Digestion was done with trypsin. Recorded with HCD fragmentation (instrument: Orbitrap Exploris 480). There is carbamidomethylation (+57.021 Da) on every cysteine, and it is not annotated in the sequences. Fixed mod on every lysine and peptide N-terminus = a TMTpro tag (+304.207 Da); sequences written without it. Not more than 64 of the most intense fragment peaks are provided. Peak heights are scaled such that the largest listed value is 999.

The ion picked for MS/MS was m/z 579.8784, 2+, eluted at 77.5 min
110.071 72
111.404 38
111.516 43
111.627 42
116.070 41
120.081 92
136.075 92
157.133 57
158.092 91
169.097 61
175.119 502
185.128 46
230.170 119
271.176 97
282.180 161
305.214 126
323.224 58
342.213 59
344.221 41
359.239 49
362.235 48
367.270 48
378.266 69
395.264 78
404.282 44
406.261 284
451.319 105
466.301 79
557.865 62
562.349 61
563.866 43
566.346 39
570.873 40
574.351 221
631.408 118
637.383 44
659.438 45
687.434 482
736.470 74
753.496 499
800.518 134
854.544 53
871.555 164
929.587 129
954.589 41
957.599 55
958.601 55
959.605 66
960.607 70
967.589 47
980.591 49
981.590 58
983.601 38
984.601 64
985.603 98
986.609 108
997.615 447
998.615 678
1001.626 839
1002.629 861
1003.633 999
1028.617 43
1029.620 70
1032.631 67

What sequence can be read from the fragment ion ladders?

Neutral mass 1157.742 Da (precursor m/z 579.8784, 2+).

The y series is read from the C-terminus and starts from water plus a proton (19.018):
y1 175.119: +156.101 = R
y3 359.239: +184.120 = a gap, perhaps A + L/I
y ion 753.496: +394.257 = a stretch of undetermined residues
Intact peptide (MH+) less the final y ion: 405.25 = T with the terminal +304.21

b ladder, read from the N-terminal end, beginning with a proton (1.007):
b1 406.261: +405.254 = T with the terminal +304.21
b3 574.351: +168.090 = a gap, perhaps A + P
b4 687.434: +113.083 = L/I
b5 800.518: +113.084 = L/I
b6 871.555: +71.037 = A
From the final b ion to the full peptide (MH+, water subtracted): 269.18 = a gap, perhaps L/I + R

From b 871.555, y 175.119 and the neutral mass: 113.08 = L/I

So far the sequence reads T<gap 168.090>LLALR, with masses in place of the unread parts. L stands for leucine or isoleucine, which have the same mass.

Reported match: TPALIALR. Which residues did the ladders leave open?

168.090: PA, 168.090 by calculation
Whole peptide: calculated 1157.746 Da, measured 1157.742.

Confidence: 0.99
Assignments: y(1)-NH3 158.092 | y(1) 175.119 | y(2)-NH3 271.176 | internal PAL 282.180 | tag ion 305.214 | y(3)-NH3 342.213 | y(3) 359.239 | a(1) 378.266 | internal PALI 395.264 | b(1) 406.261 | internal PALIA 466.301 | parent-H2O^2+ 570.873 | b(3) 574.351 | a(4) 659.438 | b(4) 687.434 | y(7)-NH3 736.470 | y(7) 753.496 | b(5) 800.518 | b(6) 871.555